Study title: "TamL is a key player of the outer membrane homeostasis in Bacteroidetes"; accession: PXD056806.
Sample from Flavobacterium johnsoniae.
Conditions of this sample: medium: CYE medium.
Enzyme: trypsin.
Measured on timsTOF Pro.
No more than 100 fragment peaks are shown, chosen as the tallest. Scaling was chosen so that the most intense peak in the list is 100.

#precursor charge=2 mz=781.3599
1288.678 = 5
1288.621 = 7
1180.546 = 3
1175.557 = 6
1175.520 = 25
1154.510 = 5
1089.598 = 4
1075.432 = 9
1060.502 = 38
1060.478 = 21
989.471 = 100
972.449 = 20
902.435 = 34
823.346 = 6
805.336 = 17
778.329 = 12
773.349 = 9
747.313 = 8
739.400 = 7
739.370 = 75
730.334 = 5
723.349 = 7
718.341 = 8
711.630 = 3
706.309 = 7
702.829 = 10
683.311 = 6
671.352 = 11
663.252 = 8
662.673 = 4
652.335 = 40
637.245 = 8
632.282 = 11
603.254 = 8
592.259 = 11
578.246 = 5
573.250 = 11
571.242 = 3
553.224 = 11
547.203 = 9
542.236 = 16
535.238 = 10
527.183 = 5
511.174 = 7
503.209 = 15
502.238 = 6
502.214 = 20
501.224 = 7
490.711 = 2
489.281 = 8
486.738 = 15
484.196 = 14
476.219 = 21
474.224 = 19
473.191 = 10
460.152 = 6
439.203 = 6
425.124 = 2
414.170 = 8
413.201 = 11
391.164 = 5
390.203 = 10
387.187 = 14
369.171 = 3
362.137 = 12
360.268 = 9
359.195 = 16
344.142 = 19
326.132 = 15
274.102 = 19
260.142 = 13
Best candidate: ASDLDASYSYVNTR, probability 99%
Elemental formula: C66H100N18O26
Theoretical neutral mass: 1560.7056 Da
Backbone bonds with an ion: 9 of 13
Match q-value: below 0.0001
Measured neutral mass: 1560.705 Da
Peak labels: 274.102 (b3) | 344.142 (DLD internal) | 359.195 (a4) | 369.171 (b4-H2O) | 387.187 (b4) | 390.203 (y3) | 484.196 (b5-H2O) | 489.281 (y4) | 502.214 (b5) | 573.250 (b6) | 652.335 (y5) | 739.370 (y6) | 805.336 (b8-H2O) | 823.346 (b8) | 902.435 (y7) | 972.449 (y8-NH3) | 989.471 (y8) | 1060.502 (y9) | 1154.510 (b11-H2O) | 1175.520 (y10) | 1288.621 (y11)